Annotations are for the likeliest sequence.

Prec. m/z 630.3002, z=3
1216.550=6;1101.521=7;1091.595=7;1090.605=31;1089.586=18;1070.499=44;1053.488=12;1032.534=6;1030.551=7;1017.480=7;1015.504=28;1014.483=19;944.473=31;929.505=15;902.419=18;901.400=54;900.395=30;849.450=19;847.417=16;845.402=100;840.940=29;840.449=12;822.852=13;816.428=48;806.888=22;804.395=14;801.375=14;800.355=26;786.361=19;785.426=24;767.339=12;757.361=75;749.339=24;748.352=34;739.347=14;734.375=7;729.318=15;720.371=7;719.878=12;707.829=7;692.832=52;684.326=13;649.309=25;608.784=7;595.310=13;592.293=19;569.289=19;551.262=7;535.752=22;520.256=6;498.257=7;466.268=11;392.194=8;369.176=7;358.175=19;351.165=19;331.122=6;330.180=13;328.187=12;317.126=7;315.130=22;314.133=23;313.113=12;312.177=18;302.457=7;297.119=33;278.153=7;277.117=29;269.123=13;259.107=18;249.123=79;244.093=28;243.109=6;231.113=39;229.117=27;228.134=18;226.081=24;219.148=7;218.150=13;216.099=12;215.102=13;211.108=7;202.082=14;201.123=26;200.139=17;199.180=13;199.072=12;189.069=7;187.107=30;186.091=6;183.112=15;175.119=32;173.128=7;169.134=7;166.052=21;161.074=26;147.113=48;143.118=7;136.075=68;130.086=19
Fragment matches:
y(1): 147.113
y(2): 278.153
y(3): 392.194
y(4): 520.256
y(6): 786.361
y(7): 900.395
y(9): 1070.499
y(9)++: 535.752
y(10)++: 592.293
y(12)++: 692.832
y(13)++: 757.361
y(14)++: 806.888
b(2): 277.117
b(13)++: 749.339
y(1)-NH3: 130.086
y(9)-NH3: 1053.488
y(12)-NH3++: 684.326
y(13)-H2O++: 748.352
b(2)-H2O: 259.107
b(3)-H2O: 358.175
b(7)-H2O: 801.375
a(2): 249.123
internal-ESN-H2O: 313.113
internal-ESN: 331.122
Ranked matches:
1. EFVESNLGLNHEQNMK: very high
PTMs: none
Calculated monoisotopic mass: 1887.8785 Da
Intensity explained: 31%
Backbone bonds with an ion: 11 of 15
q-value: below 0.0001
Protein: Eukaryotic translation initiation factor 3 subunit M (100114669, A0A7M7LIV1)
Protein's organism: Nasonia vitripennis
Precursor neutral mass: 1887.879 Da
Stretches of unproven order: E1-F2, S5-N6, G8-L9, H11-E12

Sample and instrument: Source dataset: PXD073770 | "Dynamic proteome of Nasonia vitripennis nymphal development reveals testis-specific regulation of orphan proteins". Organism: Nasonia vitripennis. The peptides result from digestion with trypsin. These spectra were measured on Q Exactive HF.